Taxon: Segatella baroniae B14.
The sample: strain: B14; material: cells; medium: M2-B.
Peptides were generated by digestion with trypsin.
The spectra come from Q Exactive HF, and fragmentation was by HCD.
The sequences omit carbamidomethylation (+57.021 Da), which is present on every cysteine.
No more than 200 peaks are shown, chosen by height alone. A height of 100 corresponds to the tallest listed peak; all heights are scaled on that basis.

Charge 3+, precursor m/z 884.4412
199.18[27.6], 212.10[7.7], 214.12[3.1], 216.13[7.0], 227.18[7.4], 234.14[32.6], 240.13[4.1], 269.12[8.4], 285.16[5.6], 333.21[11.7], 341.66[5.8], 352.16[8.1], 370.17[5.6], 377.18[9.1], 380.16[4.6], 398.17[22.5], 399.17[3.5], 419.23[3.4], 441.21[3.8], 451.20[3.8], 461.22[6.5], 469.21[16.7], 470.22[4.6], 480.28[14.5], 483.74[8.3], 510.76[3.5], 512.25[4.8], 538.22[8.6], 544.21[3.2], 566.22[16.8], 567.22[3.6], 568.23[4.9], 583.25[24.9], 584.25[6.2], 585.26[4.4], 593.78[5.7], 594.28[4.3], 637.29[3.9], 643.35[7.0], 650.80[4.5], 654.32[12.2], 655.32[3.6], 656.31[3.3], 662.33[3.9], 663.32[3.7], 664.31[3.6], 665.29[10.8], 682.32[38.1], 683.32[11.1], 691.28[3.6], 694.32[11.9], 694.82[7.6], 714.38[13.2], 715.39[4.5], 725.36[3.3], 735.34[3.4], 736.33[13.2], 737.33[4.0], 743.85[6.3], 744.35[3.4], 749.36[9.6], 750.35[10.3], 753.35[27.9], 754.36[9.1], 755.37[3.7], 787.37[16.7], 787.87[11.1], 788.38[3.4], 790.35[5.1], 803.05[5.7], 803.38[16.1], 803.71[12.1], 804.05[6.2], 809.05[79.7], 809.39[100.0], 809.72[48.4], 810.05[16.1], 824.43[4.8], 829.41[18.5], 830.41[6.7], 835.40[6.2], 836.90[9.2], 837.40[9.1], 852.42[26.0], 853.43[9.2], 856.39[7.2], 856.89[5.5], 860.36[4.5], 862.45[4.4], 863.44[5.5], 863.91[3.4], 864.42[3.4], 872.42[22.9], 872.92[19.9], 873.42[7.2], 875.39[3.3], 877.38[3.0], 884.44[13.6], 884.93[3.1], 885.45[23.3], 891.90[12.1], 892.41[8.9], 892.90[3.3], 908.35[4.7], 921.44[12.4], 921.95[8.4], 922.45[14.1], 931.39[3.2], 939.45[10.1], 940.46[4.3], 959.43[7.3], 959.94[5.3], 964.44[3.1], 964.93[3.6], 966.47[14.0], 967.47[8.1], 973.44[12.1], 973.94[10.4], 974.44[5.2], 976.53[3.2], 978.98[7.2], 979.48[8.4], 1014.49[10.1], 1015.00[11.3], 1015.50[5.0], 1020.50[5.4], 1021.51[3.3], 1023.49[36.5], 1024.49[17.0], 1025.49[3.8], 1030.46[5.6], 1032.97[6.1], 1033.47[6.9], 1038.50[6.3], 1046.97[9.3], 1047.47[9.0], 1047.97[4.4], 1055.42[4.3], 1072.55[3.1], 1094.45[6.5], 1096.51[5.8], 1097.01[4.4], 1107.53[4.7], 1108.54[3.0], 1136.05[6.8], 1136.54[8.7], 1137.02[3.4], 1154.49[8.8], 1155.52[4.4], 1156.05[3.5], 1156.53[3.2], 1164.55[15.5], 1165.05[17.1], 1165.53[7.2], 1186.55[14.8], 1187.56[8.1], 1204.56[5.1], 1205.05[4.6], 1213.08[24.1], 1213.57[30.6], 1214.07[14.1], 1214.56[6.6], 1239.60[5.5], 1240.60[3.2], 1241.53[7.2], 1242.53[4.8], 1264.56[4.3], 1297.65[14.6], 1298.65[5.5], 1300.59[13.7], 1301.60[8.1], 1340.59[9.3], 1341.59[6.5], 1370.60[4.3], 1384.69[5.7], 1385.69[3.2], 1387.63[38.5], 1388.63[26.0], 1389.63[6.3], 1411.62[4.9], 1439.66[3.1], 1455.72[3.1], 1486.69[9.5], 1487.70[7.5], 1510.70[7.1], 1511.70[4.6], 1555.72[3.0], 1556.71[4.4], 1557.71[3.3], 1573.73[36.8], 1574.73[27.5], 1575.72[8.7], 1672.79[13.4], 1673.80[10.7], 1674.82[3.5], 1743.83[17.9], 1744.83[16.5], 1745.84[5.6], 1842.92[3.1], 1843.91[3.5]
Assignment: IIPGGGEANVAVSVSNYGHDAYFVSK
Match confidence: 99%
Molecular formula: C119H179N31O38
Protein's organism: Segatella baroniae
Peaks accounted for:
234.14	y2
333.21	y3
480.28	y4
643.35	y5
714.38	y6
829.41	y7
966.47	y8
483.74	y8^2+
1023.49	y9
512.25	y9^2+
1186.55	y10
593.78	y10^2+
1300.59	y11
650.80	y11^2+
1387.63	y12
694.32	y12^2+
1486.69	y13
743.85	y13^2+
1573.73	y14
787.37	y14^2+
1672.79	y15
836.90	y15^2+
1743.83	y16
872.42	y16^2+
1842.92	y17
921.95	y17^2+
978.98	y18^2+
1014.49	y19^2+
1107.53	y21^2+
1136.05	y22^2+
1164.55	y23^2+
1213.08	y24^2+
809.05	y24^3+
227.18	b2
216.13	y2-H2O
585.26	y10-NH3^2+
1370.60	y12-NH3
735.34	y13-NH3^2+
1555.72	y14-H2O
1556.71	y14-NH3
863.91	y16-NH3^2+
1204.56	y24-NH3^2+
199.18	a2
884.44	parent^3+
212.10	internal PGG
214.12	internal NV
269.12	internal PGGG
285.16	internal ANV
398.17	internal PGGGE
469.21	internal PGGGEA
399.17	internal PGGGE 13C
594.28	y10^2+ 13C
694.82	y12^2+ 13C
715.39	y6 13C
744.35	y13^2+ 13C
787.87	y14^2+ 13C
788.38	y14^2+ 13C2
809.39	y24^3+ 13C
809.72	y24^3+ 13C2
810.05	y24^3+ 13C3
830.41	y7 13C
837.40	y15^2+ 13C
864.42	y16-NH3^2+ 13C
872.92	y16^2+ 13C
873.42	y16^2+ 13C2
922.45	y17^2+ 13C
967.47	y8 13C
979.48	y18^2+ 13C
1015.00	y19^2+ 13C
1015.50	y19^2+ 13C2
1024.49	y9 13C
1025.49	y9 13C2
1165.05	y23^2+ 13C
1187.56	y10 13C
1213.57	y24^2+ 13C
1214.07	y24^2+ 13C2
1214.56	y24^2+ 13C3
1301.60	y11 13C
1388.63	y12 13C
1389.63	y12 13C2
1487.70	y13 13C
1557.71	y14-NH3 13C
1574.73	y14 13C
1575.72	y14 13C2
1673.80	y15 13C
1744.83	y16 13C
1745.84	y16 13C2
1843.91	y17 13C